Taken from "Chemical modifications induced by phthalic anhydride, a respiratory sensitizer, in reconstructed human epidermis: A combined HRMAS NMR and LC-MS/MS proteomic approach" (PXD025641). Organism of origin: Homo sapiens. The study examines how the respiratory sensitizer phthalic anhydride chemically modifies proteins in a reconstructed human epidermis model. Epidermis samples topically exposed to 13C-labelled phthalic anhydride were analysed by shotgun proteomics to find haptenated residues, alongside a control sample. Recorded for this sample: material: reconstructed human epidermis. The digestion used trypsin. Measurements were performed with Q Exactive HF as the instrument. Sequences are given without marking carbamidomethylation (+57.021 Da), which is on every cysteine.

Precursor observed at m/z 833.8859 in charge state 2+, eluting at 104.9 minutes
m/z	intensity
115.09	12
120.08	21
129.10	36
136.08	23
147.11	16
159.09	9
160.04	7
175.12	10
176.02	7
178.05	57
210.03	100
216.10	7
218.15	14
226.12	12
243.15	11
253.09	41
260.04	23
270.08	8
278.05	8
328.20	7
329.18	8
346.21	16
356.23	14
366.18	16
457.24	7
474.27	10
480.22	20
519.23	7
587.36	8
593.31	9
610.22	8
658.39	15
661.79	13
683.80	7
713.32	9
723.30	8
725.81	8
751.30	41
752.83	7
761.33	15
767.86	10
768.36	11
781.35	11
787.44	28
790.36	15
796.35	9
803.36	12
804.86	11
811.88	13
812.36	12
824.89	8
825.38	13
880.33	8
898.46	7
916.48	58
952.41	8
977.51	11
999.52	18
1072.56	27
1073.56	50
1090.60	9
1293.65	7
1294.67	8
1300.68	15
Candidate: NKLNDLEEALQQAK plus an iron(III) ion in place of three protons (+52.911 Da), site not determined
ID confidence: 90%
Protein match: Keratin, type II cytoskeletal 2 epidermal (KRT2, P35908) | Organism: Homo sapiens | Precursor neutral mass: 1665.757 Da
Peaks accounted for:
115.09	12	?
120.08	21	?
129.10	36	y1-H2O
136.08	23	?
147.11	16	y1
159.09	9	?
160.04	7	?
175.12	10	?
176.02	7	?
178.05	57	?
210.03	100	?
216.10	7	?
218.15	14	y2
226.12	12	b2-NH3
243.15	11	b2
253.09	41	?
260.04	23	?
270.08	8	?
278.05	8	?
328.20	7	y3-H2O
329.18	8	y3-NH3
346.21	16	y3
356.23	14	b3
366.18	16	?
457.24	7	y4-NH3
474.27	10	y4
480.22	20	?
519.23	7	?
587.36	8	y5
593.31	9	?
610.22	8	?
658.39	15	y6
661.79	13	?
683.80	7	?
713.32	9	?
723.30	8	a6
725.81	8	?
751.30	41	b6
752.83	7	?
761.33	15	?
767.86	10	y13-H2O 2+
768.36	11	y13-NH3 2+
781.35	11	?
787.44	28	y7
790.36	15	?
796.35	9	?
803.36	12	?
804.86	11	?
811.88	13	?
812.36	12	?
824.89	8	?
825.38	13	prec-NH3 2+
880.33	8	b7
898.46	7	y8-H2O
916.48	58	y8
952.41	8	?
977.51	11	?
999.52	18	?
1072.56	27	?
1073.56	50	?
1090.60	9	?
1293.65	7	?
1294.67	8	?
1300.68	15	?